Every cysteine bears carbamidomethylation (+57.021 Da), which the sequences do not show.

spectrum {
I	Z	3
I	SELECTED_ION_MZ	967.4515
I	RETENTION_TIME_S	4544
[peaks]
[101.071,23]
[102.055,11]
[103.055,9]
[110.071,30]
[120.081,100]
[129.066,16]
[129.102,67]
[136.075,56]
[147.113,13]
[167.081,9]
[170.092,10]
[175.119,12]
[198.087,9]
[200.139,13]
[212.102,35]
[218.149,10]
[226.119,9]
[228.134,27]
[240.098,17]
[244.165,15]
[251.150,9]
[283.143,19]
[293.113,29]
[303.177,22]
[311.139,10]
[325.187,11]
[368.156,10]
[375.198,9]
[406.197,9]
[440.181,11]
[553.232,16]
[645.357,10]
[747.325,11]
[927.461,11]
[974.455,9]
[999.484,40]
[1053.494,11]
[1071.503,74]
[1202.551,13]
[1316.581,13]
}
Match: FNK[Propionyl]DQQSAFYEILNM[Oxidation]PNLNEEQR [long shot]
Interpreted peaks: 101.071 is imm. Q, 102.055 is imm. E, 120.081 is imm. F, 136.075 is imm. Y, 175.119 is y1, 303.177 is y2, 325.187 is PNL internal, 406.197 is YEI internal, 440.181 is FYE internal, 999.484 is y8

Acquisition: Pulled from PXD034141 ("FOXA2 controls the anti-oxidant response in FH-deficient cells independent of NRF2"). The sample derives from Mus musculus. Recorded for this sample: strain: Fh1-/- clone 1 cell line; material: cells; genotype: Fh1 knockout; time: 48 hours culture; extract: RIME immunoprecipitation, on-bead tryptic digest. The protein sample was treated with trypsin for digestion. The peptide ions were fragmented by HCD; the mass spectrometer was Q Exactive HF.